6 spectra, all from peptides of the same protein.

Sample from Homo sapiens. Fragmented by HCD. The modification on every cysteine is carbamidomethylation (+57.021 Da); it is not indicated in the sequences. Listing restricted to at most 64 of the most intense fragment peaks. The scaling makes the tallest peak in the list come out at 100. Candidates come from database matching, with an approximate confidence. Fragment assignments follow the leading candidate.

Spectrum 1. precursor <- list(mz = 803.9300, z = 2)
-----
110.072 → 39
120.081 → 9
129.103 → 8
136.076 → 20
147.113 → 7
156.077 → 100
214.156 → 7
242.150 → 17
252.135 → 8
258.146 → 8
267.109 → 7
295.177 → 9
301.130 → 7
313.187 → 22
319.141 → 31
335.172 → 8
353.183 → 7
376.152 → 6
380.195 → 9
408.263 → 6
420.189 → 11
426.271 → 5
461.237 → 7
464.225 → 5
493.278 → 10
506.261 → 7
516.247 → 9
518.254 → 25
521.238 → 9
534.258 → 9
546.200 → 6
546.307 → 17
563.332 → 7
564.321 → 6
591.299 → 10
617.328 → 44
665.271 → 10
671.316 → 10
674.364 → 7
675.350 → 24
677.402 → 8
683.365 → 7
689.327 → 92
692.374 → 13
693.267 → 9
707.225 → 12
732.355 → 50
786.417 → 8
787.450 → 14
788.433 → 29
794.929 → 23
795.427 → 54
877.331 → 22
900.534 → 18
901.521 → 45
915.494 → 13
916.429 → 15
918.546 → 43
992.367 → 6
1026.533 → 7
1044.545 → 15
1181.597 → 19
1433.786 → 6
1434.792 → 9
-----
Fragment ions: 156.077 is y1 +H, 319.141 is y2 +Y, 420.189 is y3 +T, 521.238 is y4 +T, 689.327 is y6 +PA, 915.494 is y8 +LI, 1044.545 is y9 +E, 1181.597 is y10 +H, 591.299 is y10++, 683.365 is y12++ +AL, 242.150 is b2 +QL, 313.187 is b3 +A, 426.271 is b4 +L, 563.332 is b5 +H, 692.374 is b6 +E, 918.546 is b8 +LI, 301.130 is y2-H2O, 671.316 is y6-H2O, 1026.533 is y9-H2O, 295.177 is b3-H2O, 408.263 is b4-H2O, 546.307 is b5-NH3, 674.364 is b6-H2O, 675.350 is b6-NH3, 787.450 is b7-H2O, 788.433 is b7-NH3, 900.534 is b8-H2O, 901.521 is b8-NH3, 1433.786 is b13-H2O, 214.156 is a2, 794.929 is precursor-H2O++, 795.427 is precursor-NH3++, 267.109 is int HE, 380.195 is int LHE, 493.278 is int LHEL, 534.258 is int PATTY, 110.072 is immonium H, 136.076 is immonium Y, 1434.792 is b13-H2O isotope
Putative peptide: QLALHELIPATTYH
Certainty: probable

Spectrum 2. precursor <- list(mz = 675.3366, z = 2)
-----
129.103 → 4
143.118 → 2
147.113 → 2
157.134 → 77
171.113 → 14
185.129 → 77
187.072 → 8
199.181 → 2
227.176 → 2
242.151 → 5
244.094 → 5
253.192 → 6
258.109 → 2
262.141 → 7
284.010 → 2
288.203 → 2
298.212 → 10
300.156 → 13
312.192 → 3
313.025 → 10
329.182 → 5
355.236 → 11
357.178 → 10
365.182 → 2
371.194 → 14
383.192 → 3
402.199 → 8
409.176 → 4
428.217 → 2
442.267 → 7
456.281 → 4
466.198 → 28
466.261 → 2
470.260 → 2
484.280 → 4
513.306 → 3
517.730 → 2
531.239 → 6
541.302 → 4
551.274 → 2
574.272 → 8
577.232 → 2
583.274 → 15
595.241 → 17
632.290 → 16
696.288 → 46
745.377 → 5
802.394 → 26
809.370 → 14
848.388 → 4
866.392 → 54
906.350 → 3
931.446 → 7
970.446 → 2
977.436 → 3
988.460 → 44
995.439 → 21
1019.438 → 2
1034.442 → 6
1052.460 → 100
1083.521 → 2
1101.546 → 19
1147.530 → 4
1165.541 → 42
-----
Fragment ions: 147.113 is y1 +K, 262.141 is y2 +D, 409.176 is y3 +M(ox), 466.198 is y4 +G, 595.241 is y5 +E, 696.288 is y6 +T, 809.370 is y7 +L, 866.392 is y8 +G, 995.439 is y9 +E, 1052.460 is y10 +G, 1165.541 is y11 +I, 583.274 is y11++, 185.129 is b2 +AI, 298.212 is b3 +I, 355.236 is b4 +G, 484.280 is b5 +E, 541.302 is b6 +G, 129.103 is y1-H2O, 402.199 is y4-CH4SO, 531.239 is y5-CH4SO, 577.232 is y5-H2O, 632.290 is y6-CH4SO, 745.377 is y7-CH4SO, 802.394 is y8-CH4SO, 848.388 is y8-H2O, 977.436 is y9-H2O, 988.460 is y10-CH4SO, 1034.442 is y10-H2O, 517.730 is y10-H2O++, 1101.546 is y11-CH4SO, 1147.530 is y11-H2O, 551.274 is y11-CH4SO++, 574.272 is y11-H2O++, 466.261 is b5-H2O, 157.134 is a2, 456.281 is a5, 513.306 is a6, 143.118 is int IG-CO, 171.113 is int IG, 187.072 is int GE, 199.181 is int II-CO, 227.176 is int II, 244.094 is int GEG, 300.156 is int IGE, 357.178 is int IGEG
Putative peptide: AIIGEGLTEGM(ox)DK
Certainty: secure

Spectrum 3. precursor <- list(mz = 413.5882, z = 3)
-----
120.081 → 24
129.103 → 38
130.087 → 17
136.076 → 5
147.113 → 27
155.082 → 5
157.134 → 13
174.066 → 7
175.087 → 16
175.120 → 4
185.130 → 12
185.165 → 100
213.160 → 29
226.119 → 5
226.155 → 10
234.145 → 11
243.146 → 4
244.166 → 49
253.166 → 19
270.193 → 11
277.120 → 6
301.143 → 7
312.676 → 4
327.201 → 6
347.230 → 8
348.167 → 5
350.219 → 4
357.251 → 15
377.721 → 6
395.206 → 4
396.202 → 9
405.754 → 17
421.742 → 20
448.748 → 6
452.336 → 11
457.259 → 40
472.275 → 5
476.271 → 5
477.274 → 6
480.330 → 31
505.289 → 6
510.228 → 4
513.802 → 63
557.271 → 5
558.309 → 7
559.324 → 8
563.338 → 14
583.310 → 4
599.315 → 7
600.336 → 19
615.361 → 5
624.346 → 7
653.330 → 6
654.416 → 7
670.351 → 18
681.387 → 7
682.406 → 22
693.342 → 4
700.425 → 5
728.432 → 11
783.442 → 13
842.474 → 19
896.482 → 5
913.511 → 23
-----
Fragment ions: 147.113 is y1 +K, 244.166 is y2 +P, 357.251 is y3 +L, 472.275 is y4 +D, 600.336 is y5 +Q, 728.432 is y6 +K, 842.474 is y7 +N, 421.742 is y7++, 913.511 is y8 +A, 457.259 is y8++, 513.802 is y9++ +I, 563.338 is y10++ +V, 213.160 is b2 +LV, 129.103 is y1-H2O, 130.087 is y1-NH3, 226.155 is y2-H2O, 583.310 is y5-NH3, 896.482 is y8-NH3, 448.748 is y8-NH3++, 505.289 is y9-NH3++, 185.165 is a2, 157.134 is int IA-CO, 185.130 is int IA, 243.146 is int NK
Putative peptide: LVIANKQDLPK
Certainty: secure

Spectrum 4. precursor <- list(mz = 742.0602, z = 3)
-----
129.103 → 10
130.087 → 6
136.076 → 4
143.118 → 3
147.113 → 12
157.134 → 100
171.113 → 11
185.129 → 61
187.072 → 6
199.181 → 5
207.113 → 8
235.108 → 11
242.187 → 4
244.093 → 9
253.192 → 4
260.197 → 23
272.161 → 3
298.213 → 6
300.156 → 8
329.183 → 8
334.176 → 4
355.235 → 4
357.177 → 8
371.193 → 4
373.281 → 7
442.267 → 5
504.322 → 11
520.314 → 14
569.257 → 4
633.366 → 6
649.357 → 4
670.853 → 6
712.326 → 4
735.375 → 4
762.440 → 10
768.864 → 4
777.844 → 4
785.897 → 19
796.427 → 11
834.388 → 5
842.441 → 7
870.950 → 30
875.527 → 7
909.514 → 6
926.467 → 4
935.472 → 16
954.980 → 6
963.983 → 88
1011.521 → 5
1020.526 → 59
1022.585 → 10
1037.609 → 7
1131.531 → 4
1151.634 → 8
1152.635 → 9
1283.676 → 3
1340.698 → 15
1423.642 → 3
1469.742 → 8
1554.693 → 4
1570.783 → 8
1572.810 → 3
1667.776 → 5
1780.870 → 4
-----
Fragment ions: 147.113 is y1 +K, 260.197 is y2 +L, 373.281 is y3 +I, 504.322 is y4 +M, 633.366 is y5 +E, 796.427 is y6 +Y, 909.514 is y7 +L, 1037.609 is y8 +K, 1152.635 is y9 +D, 1283.676 is y10 +M, 1340.698 is y11 +G, 670.853 is y11++, 1469.742 is y12 +E, 735.375 is y12++, 1570.783 is y13 +T, 785.897 is y13++, 842.441 is y14++ +L, 870.950 is y15++ +G, 935.472 is y16++ +E, 963.983 is y17++ +G, 1020.526 is y18++ +I, 185.129 is b2 +AI, 298.213 is b3 +I, 355.235 is b4 +G, 129.103 is y1-H2O, 130.087 is y1-NH3, 242.187 is y2-H2O, 926.467 is y16-H2O++, 954.980 is y17-H2O++, 1011.521 is y18-H2O++, 157.134 is a2, 143.118 is int IG-CO, 171.113 is int IG, 187.072 is int GE, 244.093 is int GEG, 272.161 is int GLT, 300.156 is int IGE, 357.177 is int IGEG, 136.076 is immonium Y
Putative peptide: AIIGEGLTEGMDKLYEMILK
Certainty: secure

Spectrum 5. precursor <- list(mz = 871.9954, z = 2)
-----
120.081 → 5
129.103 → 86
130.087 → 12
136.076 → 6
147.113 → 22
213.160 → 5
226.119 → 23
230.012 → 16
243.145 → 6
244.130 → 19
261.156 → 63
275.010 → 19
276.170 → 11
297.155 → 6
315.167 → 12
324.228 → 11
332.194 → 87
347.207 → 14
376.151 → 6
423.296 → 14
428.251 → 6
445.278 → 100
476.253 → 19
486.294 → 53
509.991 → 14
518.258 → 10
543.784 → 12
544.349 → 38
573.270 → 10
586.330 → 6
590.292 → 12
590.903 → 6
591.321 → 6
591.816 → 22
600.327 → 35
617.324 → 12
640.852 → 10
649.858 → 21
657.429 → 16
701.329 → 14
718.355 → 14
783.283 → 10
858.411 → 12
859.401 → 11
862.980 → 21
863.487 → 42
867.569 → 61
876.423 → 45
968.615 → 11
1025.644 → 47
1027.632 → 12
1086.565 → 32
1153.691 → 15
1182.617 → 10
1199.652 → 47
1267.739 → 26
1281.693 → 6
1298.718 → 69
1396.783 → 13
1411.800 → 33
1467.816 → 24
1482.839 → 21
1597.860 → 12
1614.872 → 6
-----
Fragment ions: 147.113 is y1 +K, 261.156 is y2 +N, 332.194 is y3 +A, 445.278 is y4 +I, 544.349 is y5 +V, 657.429 is y6 +L, 867.569 is y8 +PL, 968.615 is y9 +T, 1025.644 is y10 +G, 1153.691 is y11 +Q, 1267.739 is y12 +N, 1396.783 is y13 +E, 1467.816 is y14 +A, 1614.872 is y15 +F, 276.170 is b2 +KF, 347.207 is b3 +A, 476.253 is b4 +E, 590.292 is b5 +N, 718.355 is b6 +Q, 876.423 is b8 +GT, 1086.565 is b10 +PL, 543.784 is b10++, 1199.652 is b11 +L, 600.327 is b11++, 1298.718 is b12 +V, 649.858 is b12++, 1411.800 is b13 +I, 1482.839 is b14 +A, 129.103 is y1-H2O, 130.087 is y1-NH3, 243.145 is y2-H2O, 244.130 is y2-NH3, 315.167 is y3-NH3, 428.251 is y4-NH3, 1597.860 is y15-NH3, 573.270 is b5-NH3, 701.329 is b6-NH3, 858.411 is b8-H2O, 859.401 is b8-NH3, 1182.617 is b11-NH3, 591.321 is b11-H2O++, 591.816 is b11-NH3++, 1281.693 is b12-NH3, 640.852 is b12-H2O++, 862.980 is precursor-H2O++, 863.487 is precursor-NH3++, 213.160 is int LV, 324.228 is int PLL, 423.296 is int PLLV, 120.081 is immonium F
Putative peptide: KFAENQGTPLLVIANK
Certainty: secure

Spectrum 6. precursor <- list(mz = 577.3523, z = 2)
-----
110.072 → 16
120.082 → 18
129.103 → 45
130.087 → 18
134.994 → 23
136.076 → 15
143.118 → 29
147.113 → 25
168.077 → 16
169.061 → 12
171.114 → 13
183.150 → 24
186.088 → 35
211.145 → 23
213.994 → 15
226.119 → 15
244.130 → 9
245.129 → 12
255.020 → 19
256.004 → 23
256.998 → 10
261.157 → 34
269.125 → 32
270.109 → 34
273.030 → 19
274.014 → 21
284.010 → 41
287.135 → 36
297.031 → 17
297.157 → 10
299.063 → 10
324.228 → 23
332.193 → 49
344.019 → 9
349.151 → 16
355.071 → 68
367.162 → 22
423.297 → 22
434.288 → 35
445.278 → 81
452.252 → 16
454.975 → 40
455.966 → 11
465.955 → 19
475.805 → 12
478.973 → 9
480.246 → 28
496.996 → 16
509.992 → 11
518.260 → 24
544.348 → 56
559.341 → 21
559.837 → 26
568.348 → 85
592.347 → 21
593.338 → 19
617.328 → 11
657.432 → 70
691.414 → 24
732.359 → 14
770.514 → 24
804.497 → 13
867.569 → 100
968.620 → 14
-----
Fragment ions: 147.113 is y1 +K, 261.157 is y2 +N, 332.193 is y3 +A, 445.278 is y4 +I, 544.348 is y5 +V, 657.432 is y6 +L, 770.514 is y7 +L, 867.569 is y8 +P, 434.288 is y8++, 968.620 is y9 +T, 186.088 is b2 +QG, 287.135 is b3 +T, 129.103 is y1-H2O, 130.087 is y1-NH3, 244.130 is y2-NH3, 475.805 is y9-H2O++, 168.077 is b2-H2O, 169.061 is b2-NH3, 269.125 is b3-H2O, 270.109 is b3-NH3, 367.162 is b4-NH3, 480.246 is b5-NH3, 592.347 is b6-H2O, 691.414 is b7-H2O, 804.497 is b8-H2O, 568.348 is precursor-H2O++, 183.150 is int PL-CO, 211.145 is int PL, 324.228 is int PLL, 423.297 is int PLLV
Putative peptide: QGTPLLVIANK
Certainty: secure

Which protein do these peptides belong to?
ADP-ribosylation factor-like protein 4C (ARL4C, P56559).

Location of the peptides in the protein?
KFAENQGTPLLVIANK (113-128), QGTPLLVIANK (118-128), LVIANKQDLPK (123-133), QLALHELIPATTYH (143-156), AIIGEGLTEGMDK (162-174), AIIGEGLTEGMDKLYEMILK (162-181).

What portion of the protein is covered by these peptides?
Out of 192 residues, 55; that is 29%.